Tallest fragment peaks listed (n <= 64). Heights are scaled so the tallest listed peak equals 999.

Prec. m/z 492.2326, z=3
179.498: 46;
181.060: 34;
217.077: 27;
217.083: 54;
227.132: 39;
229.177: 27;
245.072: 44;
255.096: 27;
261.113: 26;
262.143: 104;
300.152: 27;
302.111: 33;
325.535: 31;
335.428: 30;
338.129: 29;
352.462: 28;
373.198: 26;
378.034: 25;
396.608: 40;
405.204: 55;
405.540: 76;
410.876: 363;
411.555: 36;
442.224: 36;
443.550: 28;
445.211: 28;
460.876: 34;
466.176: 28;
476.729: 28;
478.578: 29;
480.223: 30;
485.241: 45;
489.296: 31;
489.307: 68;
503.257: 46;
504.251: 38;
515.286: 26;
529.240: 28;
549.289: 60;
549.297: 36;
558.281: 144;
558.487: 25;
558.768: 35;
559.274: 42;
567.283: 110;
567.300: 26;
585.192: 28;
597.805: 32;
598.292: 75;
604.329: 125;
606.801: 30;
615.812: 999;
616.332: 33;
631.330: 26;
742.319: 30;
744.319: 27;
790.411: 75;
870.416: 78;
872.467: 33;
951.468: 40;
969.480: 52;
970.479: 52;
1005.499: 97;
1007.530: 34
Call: DEPQSQWDKVKD (prob. 99%)
PTMs: none
Elemental formula: C63H95N17O24
Matched intensity: 57%
Cleavages seen: 7 of 11
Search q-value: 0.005
Protein match: Apolipoprotein A-I (Apoa1, Q00623)
Taxon: Mus musculus
Ions assigned:
217.083 a2
262.143 y2
410.876 y10+++
489.307 y4
503.257 y8++
558.281 y9-H2O++
558.768 y9-NH3++
559.274 y9-NH3++ M+1
567.283 y9++
604.329 y5
606.801 y10-H2O++
615.812 y10++
742.319 int. PQSQWD
790.411 y6
1005.499 y8

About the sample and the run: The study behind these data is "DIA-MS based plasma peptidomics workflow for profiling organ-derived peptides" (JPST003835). The sample material stems from Mus musculus. Recorded for this sample: material: plasma; extract: endogenous peptide extract. Protease treatment was omitted before the peptides were measured. The experiment used timsTOF HT as its mass spectrometer.